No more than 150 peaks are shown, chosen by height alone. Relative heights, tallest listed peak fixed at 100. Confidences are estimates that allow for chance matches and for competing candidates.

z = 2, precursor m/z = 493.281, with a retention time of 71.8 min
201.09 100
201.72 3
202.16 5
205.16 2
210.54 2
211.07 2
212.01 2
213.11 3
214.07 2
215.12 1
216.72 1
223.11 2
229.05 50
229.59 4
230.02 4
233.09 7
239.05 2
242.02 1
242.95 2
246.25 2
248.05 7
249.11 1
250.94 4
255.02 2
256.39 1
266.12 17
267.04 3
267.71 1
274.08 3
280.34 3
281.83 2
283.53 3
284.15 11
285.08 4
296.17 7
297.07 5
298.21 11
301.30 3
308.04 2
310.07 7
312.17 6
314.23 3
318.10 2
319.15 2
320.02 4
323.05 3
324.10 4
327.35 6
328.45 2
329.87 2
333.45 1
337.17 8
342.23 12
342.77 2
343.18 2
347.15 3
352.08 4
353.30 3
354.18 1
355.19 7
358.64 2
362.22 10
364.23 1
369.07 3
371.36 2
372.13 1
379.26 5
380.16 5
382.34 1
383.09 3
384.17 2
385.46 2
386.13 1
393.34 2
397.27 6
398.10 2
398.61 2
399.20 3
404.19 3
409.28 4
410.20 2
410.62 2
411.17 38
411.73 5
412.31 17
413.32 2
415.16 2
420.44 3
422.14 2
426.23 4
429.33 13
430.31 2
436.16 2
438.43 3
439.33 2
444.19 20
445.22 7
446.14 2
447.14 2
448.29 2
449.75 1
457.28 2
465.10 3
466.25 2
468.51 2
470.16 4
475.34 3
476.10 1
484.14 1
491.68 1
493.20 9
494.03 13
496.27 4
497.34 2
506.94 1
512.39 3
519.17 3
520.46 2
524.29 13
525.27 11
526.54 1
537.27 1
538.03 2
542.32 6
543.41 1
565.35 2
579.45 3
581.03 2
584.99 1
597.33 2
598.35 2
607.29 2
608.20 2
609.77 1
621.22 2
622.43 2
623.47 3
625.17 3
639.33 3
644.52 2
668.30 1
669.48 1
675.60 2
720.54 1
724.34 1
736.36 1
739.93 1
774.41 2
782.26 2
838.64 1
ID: DILSIPVSAA
ID confidence: very strong, 99%
Molecular formula: C44H76N10O15
Matched intensity: 41%
Bonds covered: 6 of 9
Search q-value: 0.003
Specificity: one end was not made by the enzyme
Order not shown by the fragments: D1-I2, S8-A10
Annotated peaks: 201.09 a2; 211.07 b2-H2O; 229.05 b2; 248.05 y3; 314.23 a3; 342.23 b3; 347.15 y4; 411.17 b4-H2O; 426.23 y5-H2O; 429.33 b4; 430.31 b4 iso1; 444.19 y5; 445.22 y5 iso1; 524.29 b5-H2O; 542.32 b5; 543.41 b5 iso1; 639.33 b6

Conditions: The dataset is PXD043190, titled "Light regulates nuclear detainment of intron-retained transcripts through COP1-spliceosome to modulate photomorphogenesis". Taxon: Arabidopsis thaliana. Conditions of this sample: genotype: DCS6 overexpression (YFP tag); treatment: immunoprecipitation bait DCS6 (YFP tag). Proteins were proteolysed with trypsin. Tandem mass spectra were obtained on Orbitrap Fusion by means of HCD fragmentation. Fragment tolerance: 0.5 m/z.